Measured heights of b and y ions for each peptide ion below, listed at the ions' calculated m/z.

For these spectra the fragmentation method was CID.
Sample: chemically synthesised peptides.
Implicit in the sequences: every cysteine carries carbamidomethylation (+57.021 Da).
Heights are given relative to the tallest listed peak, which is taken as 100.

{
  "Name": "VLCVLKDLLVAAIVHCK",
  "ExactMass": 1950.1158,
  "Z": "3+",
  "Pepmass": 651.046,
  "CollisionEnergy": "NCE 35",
  "mz_array": [213.16,272.14,307.14,328.68,357.22,364.20,373.19,399.72,414.74,444.20,449.25,471.28,472.26,505.79,527.82,543.27,577.35,585.34,612.87,619.85,656.35,683.90,704.93,713.44,727.39,740.44,754.47,789.97,798.43,823.00,828.46,869.99,897.50,903.01,926.53,941.55,1010.58,1054.63,1123.67,1153.70,1224.74,1238.69,1295.78,1408.86,1479.87,1507.93],
  "intensity_array": [5,4,30,7,1,10,16,25,2,40,15,10,10,5,20,64,33,19,41,13,13,12,6,5,75,23,7,31,78,44,10,100,29,14,8,32,3,47,1,10,4,1,6,1,1,2],
  "ion": ["b2","y4 2+","y2","y5 2+","b6 2+","y6 2+","b3","y7 2+","b7 2+","y3","y8 2+","b8 2+","b4","y9 2+","b9 2+","y4","b10 2+","b5","b11 2+","y11 2+","y5","y12 2+","b13 2+","b6","y6","y13 2+","b14 2+","y14 2+","y7","b15 2+","b7","y15 2+","y8","b16 2+","y16 2+","b8","y9","b9","y10","b10","b11","y11","b12","b13","y13","b14"]
}

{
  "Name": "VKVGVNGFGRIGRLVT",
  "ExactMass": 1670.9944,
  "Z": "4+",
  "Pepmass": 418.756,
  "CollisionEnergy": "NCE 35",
  "mz_array": [120.07,164.12,219.13,228.17,242.17,272.18,273.17,299.19,327.24,327.70,332.22,338.87,340.21,359.22,376.56,384.26,395.57,397.23,401.23,407.77,430.25,436.28,447.60,449.26,482.28,483.33,485.30,488.32,509.81,518.32,524.98,538.32,545.34,564.34,595.34,597.37,644.88,654.39,658.42,673.39,722.92,801.46],
  "intensity_array": [2,1,3,16,2,1,1,3,2,2,2,2,5,6,1,5,4,10,13,9,2,42,1,1,67,12,2,1,24,9,100,40,1,1,24,1,4,2,1,8,2,1],
  "ion": ["y1","b3 2+","y2","b2","b5 2+","y7 3+","y5 2+","b6 2+","b3","b7 2+","y3","b10 3+","y9 3+","y10 3+","b11 3+","b4","b12 3+","y11 3+","b8 2+","y7 2+","y12 3+","y8 2+","b13 3+","y13 3+","y14 3+","b5","b14 3+","y4","y9 2+","b15 3+","y15 3+","y10 2+","y5","b11 2+","y11 2+","b6","y12 2+","b7","y6","y13 2+","y14 2+","b8"]
}

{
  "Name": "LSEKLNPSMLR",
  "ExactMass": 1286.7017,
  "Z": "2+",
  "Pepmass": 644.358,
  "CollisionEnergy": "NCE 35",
  "mz_array": [201.12,286.18,288.20,302.17,330.17,343.20,359.19,419.24,435.24,458.26,479.78,506.28,544.30,557.30,571.34,587.82,603.33,685.39,717.37,782.44,830.46,869.47,958.55,1000.51,1087.59,1113.60,1174.62],
  "intensity_array": [3,1,4,1,3,2,2,2,2,18,27,7,24,3,46,45,95,39,100,4,92,3,13,4,7,10,1],
  "ion": ["b2","b5 2+","y2","y5 2+","b3","b6 2+","y6 2+","y3","b8 2+","b4","y8 2+","y4","y9 2+","b10 2+","b5","y10 2+","y5","b6","y6","b7","y7","b8","y8","b9","y9","b10","y10"]
}